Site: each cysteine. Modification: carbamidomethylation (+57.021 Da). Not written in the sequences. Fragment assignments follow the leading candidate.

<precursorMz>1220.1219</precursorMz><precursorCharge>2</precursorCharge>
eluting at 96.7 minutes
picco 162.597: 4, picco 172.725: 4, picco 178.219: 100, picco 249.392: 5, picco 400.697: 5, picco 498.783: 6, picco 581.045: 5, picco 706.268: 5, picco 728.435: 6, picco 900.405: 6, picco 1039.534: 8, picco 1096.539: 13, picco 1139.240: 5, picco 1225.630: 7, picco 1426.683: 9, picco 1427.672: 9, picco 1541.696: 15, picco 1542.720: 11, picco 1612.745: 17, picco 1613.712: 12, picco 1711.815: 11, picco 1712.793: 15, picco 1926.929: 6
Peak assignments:
1039.534: y9
1096.539: y10 +G
1426.683: y13 +AMQ
1541.696: y14 +D
1612.745: y15 +A
1711.815: y16 +V
728.435: b6
Proposed sequence: SLAK(gg)TIVADAMQGPAAYSDLFR (confidence 90%)
Matched intensity: 28%
Cleavages seen: 6 of 21
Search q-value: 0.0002
Source protein: E3 ubiquitin-protein ligase RNF213 (RNF213, Q63HN8)

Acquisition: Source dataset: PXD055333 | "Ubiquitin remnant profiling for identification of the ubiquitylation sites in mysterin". Source organism: Homo sapiens. Conditions of this sample: strain: HEK293T; material: cells; genotype: mysterin RING finger and RZ finger mutant (H4014N/H4509A) overexpression; extract: K-ε-GG ubiquitin remnant peptide enrichment. enzyme=trypsin. The peptide ions were fragmented by HCD; the mass spectrometer was Orbitrap Fusion Lumos.